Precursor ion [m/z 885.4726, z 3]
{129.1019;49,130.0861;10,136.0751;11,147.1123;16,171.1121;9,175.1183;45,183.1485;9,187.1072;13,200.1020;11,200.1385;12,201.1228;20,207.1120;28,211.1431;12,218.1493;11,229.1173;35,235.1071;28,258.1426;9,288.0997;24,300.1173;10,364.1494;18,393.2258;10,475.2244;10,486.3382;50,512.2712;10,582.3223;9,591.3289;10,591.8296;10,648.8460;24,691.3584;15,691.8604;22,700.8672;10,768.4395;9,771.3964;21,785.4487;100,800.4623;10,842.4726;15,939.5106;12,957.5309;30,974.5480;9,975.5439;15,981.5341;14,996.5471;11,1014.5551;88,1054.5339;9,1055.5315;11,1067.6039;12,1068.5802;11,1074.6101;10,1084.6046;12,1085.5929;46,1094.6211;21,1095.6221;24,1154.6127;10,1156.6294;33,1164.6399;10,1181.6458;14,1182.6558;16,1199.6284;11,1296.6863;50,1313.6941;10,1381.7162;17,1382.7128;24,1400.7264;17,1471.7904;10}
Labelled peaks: y1 +R 175.1183 | y4 +LVV 486.3382 | y7 +PSD 785.4487 | y7 2+ 393.2258 | y9 +AT 957.5309 | y10 +G 1014.5551 | y11 +A 1085.5929 | y12 +A 1156.6294 | b2 +LD 229.1173 | b7 771.3964 | b9 +PL 981.5341 | b10 +L 1094.6211 | b11 +S 1181.6458 | b11 2+ 591.3289 | y10-H2O 996.5471 | b11-H2O 2+ 582.3223 | b13-H2O 1381.7162 | b13-H2O 2+ 691.3584 | a2 201.1228 | int(VA) 171.1121 | int(PL-CO) 183.1485 | int(SV) 187.1072 | int(AAG) 200.1020 | int(PL) 211.1431 | int(SVA) 258.1426 | int(PSD) 300.1173 | int(PSDLV) 512.2712 | b11 2+ isotope 591.8296 | b13-H2O 2+ isotope 691.8604 | b10 isotope 1095.6221 | b11 isotope 1182.6558 | b13-H2O isotope 1382.7128
Match: LDVDTARPLLSMSVAAGATPSDLVVR
Chance of being right: 90%
Molecular formula: C114H196N32O38S | Monoisotopic mass: 2653.4109 Da | Mass error: -5.6 ppm | From protein: Uncharacterized protein (PHATR_46710, B5Y3J4) | Position in protein: 431-456 | Precursor neutral mass: 2653.396 Da

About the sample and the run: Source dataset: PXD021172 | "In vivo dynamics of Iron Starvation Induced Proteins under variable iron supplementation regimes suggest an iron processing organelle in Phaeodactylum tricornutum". Sample from Phaeodactylum tricornutum. Sample details: material: cells. Protein digestion was performed with trypsin. The instrument in this experiment was Q Exactive Plus.